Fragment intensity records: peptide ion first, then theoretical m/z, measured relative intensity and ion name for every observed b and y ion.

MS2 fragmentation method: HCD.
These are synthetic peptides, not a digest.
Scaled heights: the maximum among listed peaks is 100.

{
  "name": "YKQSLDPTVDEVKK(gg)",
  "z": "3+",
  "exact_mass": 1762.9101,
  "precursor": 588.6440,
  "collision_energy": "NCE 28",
  "mzs": [261.156, 292.166, 366.698, 368.187, 389.251, 416.232, 416.714, 420.224, 467.237, 488.319, 507.256, 515.282, 516.772, 572.796, 574.285, 617.362, 620.340, 638.806, 732.389, 735.367, 736.883, 752.388, 831.457, 932.505, 933.468, 1029.557, 1032.536, 1144.584, 1147.563],
  "intensities": [10, 16, 4, 10, 20, 7, 5, 8, 10, 18, 3, 34, 4, 4, 4, 18, 12, 2, 100, 48, 1, 3, 39, 12, 35, 10, 4, 1, 3],
  "ann": ["y1", "b2", "y5 2+", "b6 2+", "y2", "y6 2+", "b7 2+", "b3", "b8 2+", "y3", "b4", "y8 2+", "b9 2+", "y9 2+", "b10 2+", "y4", "b5", "b11 2+", "y5", "b6", "y12 2+", "b13 2+", "y6", "y7", "b8", "y8", "b9", "y9", "b10"]
}

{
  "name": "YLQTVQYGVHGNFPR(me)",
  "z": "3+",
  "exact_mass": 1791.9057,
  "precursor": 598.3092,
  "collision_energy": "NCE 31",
  "mzs": [189.135, 277.155, 286.187, 371.193, 405.213, 420.727, 433.256, 449.238, 506.261, 530.770, 547.299, 594.799, 595.304, 604.320, 605.329, 644.333, 694.857, 741.379, 758.886, 815.428, 840.448, 897.469, 1060.532, 1188.591, 1189.600, 1287.659],
  "intensities": [6, 36, 13, 42, 11, 5, 6, 24, 4, 56, 12, 35, 15, 62, 12, 49, 77, 100, 38, 11, 13, 62, 48, 24, 10, 6],
  "ann": ["y1", "b2", "y2", "y6 2+", "b3", "y7 2+", "y3", "y8 2+", "b4", "y9 2+", "y4", "y10 2+", "b10 2+", "y5", "b5", "y11 2+", "y12 2+", "y6", "y13 2+", "y14 2+", "y7", "y8", "y9", "y10", "b10", "y11"]
}

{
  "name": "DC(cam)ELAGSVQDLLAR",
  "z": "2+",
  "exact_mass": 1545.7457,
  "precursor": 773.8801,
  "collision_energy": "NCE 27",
  "mzs": [175.119, 246.156, 276.065, 359.240, 405.107, 472.324, 518.192, 571.830, 587.351, 589.229, 636.351, 646.250, 715.410, 733.282, 814.478, 901.510, 958.532, 1029.569, 1142.653, 1271.695],
  "intensities": [6, 15, 39, 11, 86, 9, 38, 1, 9, 21, 1, 5, 22, 3, 16, 19, 100, 75, 22, 11],
  "ann": ["y1", "y2", "b2", "y3", "b3", "y4", "b4", "y11 2+", "y5", "b5", "y12 2+", "b6", "y6", "b7", "y7", "y8", "y9", "y10", "y11", "y12"]
}

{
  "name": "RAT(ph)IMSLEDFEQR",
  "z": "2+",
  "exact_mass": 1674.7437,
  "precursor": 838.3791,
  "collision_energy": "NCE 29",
  "mzs": [175.119, 228.146, 303.178, 409.160, 522.244, 579.289, 653.284, 694.315, 982.443, 1023.474, 1097.470, 1154.515, 1267.599],
  "intensities": [29, 37, 65, 16, 10, 100, 10, 18, 15, 32, 25, 61, 72],
  "ann": ["y1", "b2", "y2", "b3", "b4", "y4", "b5", "y5", "b8", "y8", "b9", "y9", "y10"]
}

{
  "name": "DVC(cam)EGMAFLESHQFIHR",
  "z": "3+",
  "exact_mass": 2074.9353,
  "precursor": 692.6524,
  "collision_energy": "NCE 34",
  "mzs": [175.119, 215.103, 312.178, 375.133, 419.228, 425.262, 462.744, 504.176, 527.265, 561.197, 572.330, 583.807, 657.341, 692.860, 700.389, 758.380, 786.891, 837.448, 851.412, 924.480, 931.427, 1053.522, 1166.607, 1313.675, 1384.712],
  "intensities": [70, 41, 39, 22, 9, 21, 14, 3, 13, 2, 29, 26, 41, 100, 33, 18, 82, 23, 30, 41, 41, 36, 24, 7, 4],
  "ann": ["y1", "b2", "y2", "b3", "y6 2+", "y3", "y7 2+", "b4", "y8 2+", "b5", "y4", "y9 2+", "y10 2+", "y11 2+", "y5", "y12 2+", "y13 2+", "y6", "y14 2+", "y7", "y15 2+", "y8", "y9", "y10", "y11"]
}